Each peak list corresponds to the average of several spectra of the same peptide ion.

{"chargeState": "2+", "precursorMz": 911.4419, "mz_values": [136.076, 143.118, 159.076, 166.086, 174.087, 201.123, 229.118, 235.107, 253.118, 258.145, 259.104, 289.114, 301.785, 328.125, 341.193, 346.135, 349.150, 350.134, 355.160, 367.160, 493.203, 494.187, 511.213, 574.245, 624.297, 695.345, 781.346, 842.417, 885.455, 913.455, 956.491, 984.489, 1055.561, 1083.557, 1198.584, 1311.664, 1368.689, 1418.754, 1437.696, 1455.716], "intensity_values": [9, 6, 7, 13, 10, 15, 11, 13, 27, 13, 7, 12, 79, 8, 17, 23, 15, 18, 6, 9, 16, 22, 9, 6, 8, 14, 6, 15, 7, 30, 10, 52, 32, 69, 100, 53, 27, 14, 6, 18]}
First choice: SPRPQEFAAVDLGSNSF [99%]
Calculated mass: 1820.8693 Da
Protein's organism: Escherichia coli
Ions assigned: 1198.584 b11 | 1083.557 b10 | 1311.664 b12 | 984.489 b9 | 1055.561 a10 | 913.455 b8 | 253.118 y2 | 1368.689 b13 | 346.135 int(GSNS) | 494.187 y5-NH3 | 1455.716 b14 | 350.134 y3-NH3 | 341.193 b3 | 493.203 y5-H2O | 842.417 b7 | 349.150 y3-H2O | 201.123 int(DL-CO) | 695.345 b6 | 166.086 y1 | 258.145 int(LGS) | 235.107 y2-H2O | 289.114 int(SNS) | 229.118 int(DL) | 956.491 a9 | 511.213 y5 | 367.160 y3 | 624.297 y6 | 259.104 int(GSN) | 885.455 a8 | 355.160 int(PQE)

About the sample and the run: The specimen is from Escherichia coli. Note that fragmentation was by HCD.